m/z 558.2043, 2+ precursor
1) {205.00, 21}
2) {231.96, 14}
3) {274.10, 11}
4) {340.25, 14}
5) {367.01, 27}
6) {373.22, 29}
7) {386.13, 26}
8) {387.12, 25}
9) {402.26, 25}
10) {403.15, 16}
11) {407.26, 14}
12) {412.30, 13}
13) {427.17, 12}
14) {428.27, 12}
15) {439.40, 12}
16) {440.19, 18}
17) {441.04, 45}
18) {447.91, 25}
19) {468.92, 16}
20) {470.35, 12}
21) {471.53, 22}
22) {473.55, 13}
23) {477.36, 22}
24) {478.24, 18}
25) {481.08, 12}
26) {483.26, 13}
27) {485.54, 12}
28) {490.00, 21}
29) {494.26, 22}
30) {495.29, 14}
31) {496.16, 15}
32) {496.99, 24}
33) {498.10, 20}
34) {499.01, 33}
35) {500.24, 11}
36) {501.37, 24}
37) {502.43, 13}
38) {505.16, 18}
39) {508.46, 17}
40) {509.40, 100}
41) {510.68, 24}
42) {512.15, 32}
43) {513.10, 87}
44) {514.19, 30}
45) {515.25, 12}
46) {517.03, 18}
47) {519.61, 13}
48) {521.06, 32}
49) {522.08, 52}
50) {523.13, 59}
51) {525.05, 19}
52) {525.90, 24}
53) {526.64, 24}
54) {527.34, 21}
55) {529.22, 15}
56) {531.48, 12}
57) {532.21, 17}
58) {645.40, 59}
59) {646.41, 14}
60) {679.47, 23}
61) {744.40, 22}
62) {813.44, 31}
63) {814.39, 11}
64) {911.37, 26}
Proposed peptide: GM[Oxidation]S[Phospho]VY[Phospho]GLGR (confidence 0.99)
Molecular formula: C40H68N12O19P2S | Monoisotopic mass: 1114.3920 Da | Intensity explained: 23% | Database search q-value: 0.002 | Organism: Homo sapiens | Residues whose order the peaks leave open: G1-M2, G6-R9
Assigned peaks: 205.00 b(2), 274.10 b(3)-98, 373.22 b(4)-98, 402.26 y(4), 509.40 precursor-98^2+, 645.40 y(5), 646.41 y(5) iso1, 744.40 y(6), 813.44 y(7)-98, 814.39 y(7)-98 iso1, 911.37 y(7)

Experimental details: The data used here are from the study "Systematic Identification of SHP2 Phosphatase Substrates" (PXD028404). Sample species: Homo sapiens. Sample conditions: strain: HEK293 SHP2 knockout; material: cells; genotype: SHP2 C459S/D425A substrate-trapping mutant; treatment: EGF; extract: SHP2 substrate-trap immunoprecipitation, PolyMAC phosphopeptide enrichment. Peptides were produced with trypsin as the protease. Spectra were acquired by CID fragmentation; the instrument was LTQ Orbitrap Velos. Low-resolution MS/MS; allow 0.5 m/z on fragment masses.